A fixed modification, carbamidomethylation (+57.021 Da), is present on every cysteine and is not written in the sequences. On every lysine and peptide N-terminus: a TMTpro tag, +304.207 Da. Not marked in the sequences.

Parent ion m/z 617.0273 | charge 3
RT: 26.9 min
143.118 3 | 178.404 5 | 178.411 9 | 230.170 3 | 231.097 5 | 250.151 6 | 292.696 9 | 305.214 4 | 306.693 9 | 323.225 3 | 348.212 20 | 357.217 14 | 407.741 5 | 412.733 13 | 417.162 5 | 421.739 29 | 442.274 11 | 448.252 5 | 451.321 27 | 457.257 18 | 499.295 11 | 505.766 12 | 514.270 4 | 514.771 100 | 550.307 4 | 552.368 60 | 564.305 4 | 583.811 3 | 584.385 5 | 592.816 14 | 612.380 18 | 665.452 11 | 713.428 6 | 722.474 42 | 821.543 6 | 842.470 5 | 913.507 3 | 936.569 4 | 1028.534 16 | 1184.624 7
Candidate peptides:
1) HGLTEADVGITK | 99%
Error: -0.1 ppm
Matched intensity: 92%
Bonds covered: 11 of 11
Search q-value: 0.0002
Protein's organism: Homo sapiens
Fragment assignments: b7^2 at 514.771 | y2 at 552.368 | y4 at 722.474 | b5^2 at 421.739 | y1 at 451.321 | b4-H2O^2 at 348.212 | b6^2 at 457.257 | b3 at 612.380 | b7 at 1028.534 | b9^2 at 592.816 | b4^2 at 357.217 | b5-H2O^2 at 412.733 | b7-H2O^2 at 505.766 | b1 at 442.274 | b2 at 499.295 | y3 at 665.452 | b3^2 at 306.693 | b9 at 1184.624 | b2^2 at 250.151 | y5 at 821.543 | b4 at 713.428 | b6-H2O^2 at 448.252 | b5 at 842.470 | int TEAD at 417.162 | int TE at 231.097 | a3 at 584.385 | y6 at 936.569 | b8^2 at 564.305 | intact tag at 305.214 | b6 at 913.507 | b9-H2O^2 at 583.811

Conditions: Species of origin: Homo sapiens. Sample details: strain: HCT116; material: cell lysate; extract: soluble fraction after 48-58 °C heat gradient; multiplexed treatments: water control, O-acetyl-ADP-ribose, ADP-ribose, nicotinamide, NAD, AMP (1 mM each). Protease: trypsin. The mass spectrometer used was Orbitrap Fusion Lumos, with HCD as the fragmentation method.